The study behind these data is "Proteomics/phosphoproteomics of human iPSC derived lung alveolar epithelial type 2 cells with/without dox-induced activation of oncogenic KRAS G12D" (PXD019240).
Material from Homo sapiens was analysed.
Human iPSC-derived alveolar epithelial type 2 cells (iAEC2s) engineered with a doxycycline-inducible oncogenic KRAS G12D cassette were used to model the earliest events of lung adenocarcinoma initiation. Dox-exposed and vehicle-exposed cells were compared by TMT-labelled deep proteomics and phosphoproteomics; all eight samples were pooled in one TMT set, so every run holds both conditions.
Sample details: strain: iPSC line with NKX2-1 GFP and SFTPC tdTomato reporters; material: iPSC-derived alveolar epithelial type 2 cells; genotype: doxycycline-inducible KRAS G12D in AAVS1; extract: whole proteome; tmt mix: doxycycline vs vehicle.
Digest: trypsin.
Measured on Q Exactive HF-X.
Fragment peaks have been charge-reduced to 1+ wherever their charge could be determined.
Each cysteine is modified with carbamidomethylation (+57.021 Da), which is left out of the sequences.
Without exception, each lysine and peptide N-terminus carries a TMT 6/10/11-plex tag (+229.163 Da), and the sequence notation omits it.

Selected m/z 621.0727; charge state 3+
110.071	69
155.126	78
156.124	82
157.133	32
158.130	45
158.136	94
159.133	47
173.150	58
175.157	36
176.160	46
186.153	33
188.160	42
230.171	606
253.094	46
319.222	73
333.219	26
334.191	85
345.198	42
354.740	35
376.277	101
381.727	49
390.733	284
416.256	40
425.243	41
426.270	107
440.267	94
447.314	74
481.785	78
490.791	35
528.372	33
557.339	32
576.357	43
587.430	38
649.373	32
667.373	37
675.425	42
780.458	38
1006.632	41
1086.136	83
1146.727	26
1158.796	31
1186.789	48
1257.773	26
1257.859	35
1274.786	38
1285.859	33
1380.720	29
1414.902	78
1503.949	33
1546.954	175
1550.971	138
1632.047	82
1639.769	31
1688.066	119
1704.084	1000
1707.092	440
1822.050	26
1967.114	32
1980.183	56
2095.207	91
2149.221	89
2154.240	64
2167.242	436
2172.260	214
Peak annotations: 376.277 = y1 +K | 447.314 = y2 +A | 576.357 = y3 +E | 675.425 = y4 +V | 1146.727 = y6 +NK | 1274.786 = y7 +Q | 587.430 = b1 +K | 1186.789 = b4 +QNK | 1285.859 = b5 +V | 1414.902 = b6 +E | 1158.796 = a4 | 1257.859 = a5 | 230.171 = tag ion
Peptide call: KQNKVEAK
Assignment confidence: fairly confident
PTMs: only the fixed ones
Chemical formula: C72[13C]16H153N17[15N]4O21
Intensity explained: 19%
Backbone bonds with an ion: 6 of 7
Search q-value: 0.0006
Species: Homo sapiens
Neutral mass: 1860.196 Da